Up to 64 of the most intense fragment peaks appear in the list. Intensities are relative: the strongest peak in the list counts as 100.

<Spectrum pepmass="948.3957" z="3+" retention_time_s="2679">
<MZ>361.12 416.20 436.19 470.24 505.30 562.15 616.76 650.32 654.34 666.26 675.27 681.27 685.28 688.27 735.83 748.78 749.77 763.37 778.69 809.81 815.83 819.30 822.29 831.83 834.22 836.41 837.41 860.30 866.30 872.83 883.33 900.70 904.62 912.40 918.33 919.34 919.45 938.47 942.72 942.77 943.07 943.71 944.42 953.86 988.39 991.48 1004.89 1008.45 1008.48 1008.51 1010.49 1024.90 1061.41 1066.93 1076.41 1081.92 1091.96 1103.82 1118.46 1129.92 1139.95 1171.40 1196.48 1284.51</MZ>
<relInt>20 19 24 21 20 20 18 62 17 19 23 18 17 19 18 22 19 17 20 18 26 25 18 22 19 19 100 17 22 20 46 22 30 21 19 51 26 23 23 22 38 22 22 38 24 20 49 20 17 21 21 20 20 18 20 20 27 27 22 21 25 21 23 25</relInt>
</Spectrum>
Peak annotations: 436.19 = y3 +TC[+57.0215]R, 650.32 = y5 +TL, 836.41 = y6 +W, 1008.48 = y8 +AT, 918.33 = b16²⁺, 953.86 = b17²⁺ +A, 919.45 = y7-H2O, 991.48 = y8-NH3, 1196.48 = b11-H2O, 942.72 = parent-NH3³⁺
Peptide: VGHTVGMDC[+57.0215]QEC[+57.0215]TC[+57.0215]EAATWTLTC[+57.0215]R
Certainty: toss-up, 50%
Competing matches: something unlisted, toss-up, 50%
Neutral mass: 2842.165 Da

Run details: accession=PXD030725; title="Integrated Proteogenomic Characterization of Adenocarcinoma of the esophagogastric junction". The biological source of the sample is Homo sapiens. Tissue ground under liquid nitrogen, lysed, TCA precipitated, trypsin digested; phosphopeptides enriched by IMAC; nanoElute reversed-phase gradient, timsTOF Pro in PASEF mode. Recorded for this sample: material: esophagogastric junction tissue. The digesting enzyme was trypsin.